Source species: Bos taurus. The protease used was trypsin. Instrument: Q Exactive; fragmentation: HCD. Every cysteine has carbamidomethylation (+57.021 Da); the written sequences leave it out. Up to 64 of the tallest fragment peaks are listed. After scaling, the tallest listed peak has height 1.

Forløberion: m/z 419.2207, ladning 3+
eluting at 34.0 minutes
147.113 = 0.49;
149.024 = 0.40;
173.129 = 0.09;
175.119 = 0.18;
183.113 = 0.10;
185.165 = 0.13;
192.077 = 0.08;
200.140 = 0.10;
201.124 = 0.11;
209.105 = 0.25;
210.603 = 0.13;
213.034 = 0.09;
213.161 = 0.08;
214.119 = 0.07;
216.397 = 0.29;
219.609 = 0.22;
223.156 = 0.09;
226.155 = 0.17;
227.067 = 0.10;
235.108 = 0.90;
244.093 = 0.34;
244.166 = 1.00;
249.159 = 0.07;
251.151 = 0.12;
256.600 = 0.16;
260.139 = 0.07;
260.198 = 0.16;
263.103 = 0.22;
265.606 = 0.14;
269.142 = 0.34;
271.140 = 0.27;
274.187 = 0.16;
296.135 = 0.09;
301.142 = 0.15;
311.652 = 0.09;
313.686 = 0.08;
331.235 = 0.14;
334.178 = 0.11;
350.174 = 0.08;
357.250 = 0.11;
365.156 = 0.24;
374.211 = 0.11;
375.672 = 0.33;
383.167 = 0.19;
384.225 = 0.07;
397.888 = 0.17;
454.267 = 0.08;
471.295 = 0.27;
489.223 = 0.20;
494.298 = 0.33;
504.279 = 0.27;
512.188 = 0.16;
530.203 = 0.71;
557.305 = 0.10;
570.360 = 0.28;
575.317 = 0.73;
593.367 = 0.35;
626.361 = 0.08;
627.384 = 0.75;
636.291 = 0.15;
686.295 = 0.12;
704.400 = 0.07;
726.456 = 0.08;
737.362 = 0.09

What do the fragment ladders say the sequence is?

The neutral mass calculated from the precursor m/z 419.2207 and charge 3+ is 1254.640 Da.

y series from the C-terminal end, starting value H2O + H+ (19.018):
y1 147.113: +128.095 = K
y2 244.166: +97.053 = P
y3 357.250: +113.084 = L/I
y4 471.295: +114.045 = N
y5 570.360: +99.065 = V
y6 627.384: +57.024 = G
y7 726.456: +99.072 = V
From the last y ion to the whole peptide (MH+): 529.19 = an unresolved gap

b ions read from the N-terminal end; the starting point is a proton (1.007):
b2 209.105: +208.098 = perhaps A + H (order unknown)
b3 296.135: +87.030 = S
b4 383.167: +87.032 = S
b5 530.203: +147.036 = M(+15.99)
b? 686.295: +156.092 = perhaps R, or G + V (order unknown)

These steps get as far as <gap 208.098>SSM(ox)VGVNLPK, leaving the gaps open. I and L are not distinguished.

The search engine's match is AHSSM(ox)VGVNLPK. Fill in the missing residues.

208.098 Da is AH, whose residues add up to 208.096.
The whole peptide comes to 1254.639 Da, against 1254.640 measured.

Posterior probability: 99%
Marked peaks: y1+ 147.11; b2+ 209.11; y2-H2O+ 226.16; y2+ 244.17; b5-H2O++ 256.60; b5++ 265.61; internal-GVN 271.14; b3+ 296.14; y3+ 357.25; b4-H2O+ 365.16; b4+ 383.17; internal-GVNL 384.23; precursor-CH4SO+++ 397.89; y4-NH3+ 454.27; y4+ 471.30; b5-H2O+ 512.19; b5+ 530.20; y5+ 570.36; y6+ 627.38; b7+ 686.30; y7+ 726.46